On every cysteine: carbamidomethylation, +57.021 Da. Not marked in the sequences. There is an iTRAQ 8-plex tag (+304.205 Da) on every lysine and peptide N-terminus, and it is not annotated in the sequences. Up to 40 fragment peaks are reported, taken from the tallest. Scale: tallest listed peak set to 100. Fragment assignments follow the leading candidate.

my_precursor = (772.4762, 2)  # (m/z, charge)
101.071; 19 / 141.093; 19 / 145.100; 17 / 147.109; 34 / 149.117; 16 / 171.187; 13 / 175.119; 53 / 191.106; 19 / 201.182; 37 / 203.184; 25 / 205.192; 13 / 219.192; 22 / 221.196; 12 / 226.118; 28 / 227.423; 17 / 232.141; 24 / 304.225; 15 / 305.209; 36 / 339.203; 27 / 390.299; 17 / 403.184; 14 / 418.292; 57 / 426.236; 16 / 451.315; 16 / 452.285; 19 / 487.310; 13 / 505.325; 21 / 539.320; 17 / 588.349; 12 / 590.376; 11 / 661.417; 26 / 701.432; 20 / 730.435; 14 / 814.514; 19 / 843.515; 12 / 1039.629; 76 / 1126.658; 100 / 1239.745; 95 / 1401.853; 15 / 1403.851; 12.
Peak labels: {"y1": 175.119, "y5": 588.349, "y6": 701.432, "y7": 814.514, "y9": 1039.629, "y10": 1126.658, "b1": 418.292, "b2": 505.325, "b4": 730.435, "b5": 843.515, "b2-H2O": 487.310, "a1": 390.299, "internal-PQL": 339.203, "internal-SPQL": 426.236, "internal-PQLL": 452.285, "immonium Q": 101.071}
Hits:
* ISPQLLLATQR | almost certain
Modifications: only the fixed ones
Calculated mass: 1542.9400 Da
Matched intensity: 47%
Cleavages seen: 6 of 10

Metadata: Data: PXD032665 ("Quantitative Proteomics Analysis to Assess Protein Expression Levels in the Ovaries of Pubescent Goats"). Source species: Capra hircus. Recorded for this sample: strain: Anhui white goat; material: ovary; itraq mix: prepubertal and pubertal ovaries. Proteins were proteolysed with trypsin. Spectrometer: Q Exactive HF.